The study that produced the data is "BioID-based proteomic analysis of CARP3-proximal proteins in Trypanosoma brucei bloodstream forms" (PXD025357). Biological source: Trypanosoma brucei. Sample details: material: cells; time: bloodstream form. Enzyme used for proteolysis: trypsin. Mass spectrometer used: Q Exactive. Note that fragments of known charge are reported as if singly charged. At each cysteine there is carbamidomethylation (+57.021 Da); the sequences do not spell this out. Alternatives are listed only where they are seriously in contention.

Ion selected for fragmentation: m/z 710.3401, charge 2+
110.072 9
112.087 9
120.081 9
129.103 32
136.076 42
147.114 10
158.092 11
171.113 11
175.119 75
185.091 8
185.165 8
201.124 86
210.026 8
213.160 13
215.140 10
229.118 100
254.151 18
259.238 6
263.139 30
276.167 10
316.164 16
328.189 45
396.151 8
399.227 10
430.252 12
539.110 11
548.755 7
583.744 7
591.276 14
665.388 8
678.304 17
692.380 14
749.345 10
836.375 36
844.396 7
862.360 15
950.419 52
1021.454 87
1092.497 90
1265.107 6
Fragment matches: [(112.087, "R-NH3 immonium"), (158.092, "y1-NH3"), (171.113, "int(VA)"), (175.119, "y1"), (185.165, "int(IV-CO)"), (201.124, "a2"), (213.160, "int(IV)"), (229.118, "b2"), (328.189, "b3"), (399.227, "b4"), (591.276, "y5"), (678.304, "y6"), (749.345, "y7"), (836.375, "y8"), (950.419, "y9"), (1021.454, "y10"), (1092.497, "y11")]
First choice: DIVAANSASTAEDR
How sure: very high
Cleavages seen: 9 of 13; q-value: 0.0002; Protein match: ubiquitinyl hydrolase 1 (Tb08.6H23.260, Q57U46); Protein positions: 81-94; Protein's organism: Trypanosoma brucei; Residues the ladder does not order: D1-I2, T10-D13